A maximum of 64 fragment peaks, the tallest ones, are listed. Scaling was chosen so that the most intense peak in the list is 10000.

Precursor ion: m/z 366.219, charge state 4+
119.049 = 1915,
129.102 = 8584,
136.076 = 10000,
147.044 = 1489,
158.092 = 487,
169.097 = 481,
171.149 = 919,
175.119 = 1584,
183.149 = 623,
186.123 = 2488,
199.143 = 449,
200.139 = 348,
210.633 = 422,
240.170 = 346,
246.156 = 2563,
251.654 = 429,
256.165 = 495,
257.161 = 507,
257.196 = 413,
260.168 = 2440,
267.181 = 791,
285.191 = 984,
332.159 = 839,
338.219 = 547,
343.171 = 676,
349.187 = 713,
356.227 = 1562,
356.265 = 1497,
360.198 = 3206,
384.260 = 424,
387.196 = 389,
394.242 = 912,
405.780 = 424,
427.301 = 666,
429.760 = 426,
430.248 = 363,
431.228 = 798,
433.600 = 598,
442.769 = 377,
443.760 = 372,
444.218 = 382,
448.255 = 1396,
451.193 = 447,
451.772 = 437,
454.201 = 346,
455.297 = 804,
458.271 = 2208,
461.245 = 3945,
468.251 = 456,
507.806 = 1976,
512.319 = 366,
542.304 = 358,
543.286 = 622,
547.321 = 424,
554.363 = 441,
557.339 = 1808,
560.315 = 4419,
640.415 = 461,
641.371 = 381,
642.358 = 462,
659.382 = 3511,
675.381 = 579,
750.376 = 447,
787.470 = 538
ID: YGKVVGAKVVTNAR (99%)
Modified residues: none | Elemental formula: C65H112N20O18 | Calculated monoisotopic mass: 1460.8463 Da | Backbone bonds with an ion: 12 of 13
Fragment matches: y1 at 175.12 | y2 at 246.16 | y3 at 360.20 | y4 at 461.25 | y5 at 560.32 | y6 at 659.38 | y7 at 787.47 | y7 2+ at 394.24 | y8 2+ at 429.76 | y9 2+ at 458.27 | y10 2+ at 507.81 | y11 2+ at 557.34 | y13 3+ at 433.60 | b3 at 349.19 | b4 at 448.26 | b5 at 547.32 | b7 at 675.38 | b9 2+ at 451.77 | y1-NH3 at 158.09 | y3-NH3 at 343.17 | y4-NH3 at 444.22 | y5-H2O at 542.30 | y5-NH3 at 543.29 | y6-H2O at 641.37 | y6-NH3 at 642.36 | b3-NH3 at 332.16 | b4-H2O at 430.25 | b4-NH3 at 431.23 | b9-H2O 2+ at 442.77 | internal VV-CO at 171.15 | internal GK at 186.12 | internal VV at 199.14 | internal AK at 200.14 | internal VVG at 256.17 | internal GAK at 257.16 | internal GKV at 285.19 | internal VGAK at 356.23 | internal GKVV at 384.26 | imm(Y) at 136.08

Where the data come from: Sample: Homo sapiens. Peptides were produced with trypsin as the protease. Fragmentation was carried out by HCD.